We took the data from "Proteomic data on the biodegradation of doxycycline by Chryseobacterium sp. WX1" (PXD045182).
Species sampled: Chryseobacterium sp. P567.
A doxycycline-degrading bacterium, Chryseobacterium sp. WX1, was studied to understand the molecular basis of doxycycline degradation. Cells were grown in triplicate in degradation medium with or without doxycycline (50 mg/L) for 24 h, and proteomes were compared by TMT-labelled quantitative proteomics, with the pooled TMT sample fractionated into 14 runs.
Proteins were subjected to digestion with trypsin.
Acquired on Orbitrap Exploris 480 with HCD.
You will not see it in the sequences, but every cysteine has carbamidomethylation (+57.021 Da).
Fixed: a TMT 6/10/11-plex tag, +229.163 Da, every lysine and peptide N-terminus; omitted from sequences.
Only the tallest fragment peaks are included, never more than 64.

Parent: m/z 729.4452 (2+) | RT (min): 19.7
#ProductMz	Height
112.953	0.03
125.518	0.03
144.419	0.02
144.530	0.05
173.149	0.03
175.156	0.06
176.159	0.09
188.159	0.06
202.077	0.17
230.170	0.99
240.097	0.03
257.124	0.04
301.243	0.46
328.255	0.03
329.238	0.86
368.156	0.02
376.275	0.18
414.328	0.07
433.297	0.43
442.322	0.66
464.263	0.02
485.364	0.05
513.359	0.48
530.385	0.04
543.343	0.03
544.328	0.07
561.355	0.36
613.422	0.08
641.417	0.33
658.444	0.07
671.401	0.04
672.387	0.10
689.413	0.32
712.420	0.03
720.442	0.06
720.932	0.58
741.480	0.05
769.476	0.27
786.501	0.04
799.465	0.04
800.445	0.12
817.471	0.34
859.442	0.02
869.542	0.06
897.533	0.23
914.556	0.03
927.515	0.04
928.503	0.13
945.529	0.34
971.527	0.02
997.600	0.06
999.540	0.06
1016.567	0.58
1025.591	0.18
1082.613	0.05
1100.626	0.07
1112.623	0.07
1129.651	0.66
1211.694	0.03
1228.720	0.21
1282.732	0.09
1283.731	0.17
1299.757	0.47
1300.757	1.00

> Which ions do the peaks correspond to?
- 230.170: intact tag
- 257.124: internal QQ
- 301.243: a1
- 329.238: b1
- 376.275: y1
- 414.328: a2
- 433.297: y2
- 442.322: b2
- 485.364: a3
- 513.359: b3
- 543.343: y3-H2O
- 544.328: y3-NH3
- 561.355: y3
- 613.422: a4
- 641.417: b4
- 671.401: y4-H2O
- 672.387: y4-NH3
- 689.413: y4
- 720.442: p-H2O++
- 720.932: p-NH3++
- 741.480: a5
- 769.476: b5
- 800.445: y5-NH3
- 817.471: y5
- 869.542: a6
- 897.533: b6
- 928.503: y6-NH3
- 945.529: y6
- 997.600: a7
- 999.540: y7-NH3
- 1016.567: y7
- 1025.591: b7
- 1082.613: b8
- 1112.623: y8-NH3
- 1129.651: y8

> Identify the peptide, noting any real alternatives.
VLAQQQQGK
Posterior probability: 0.99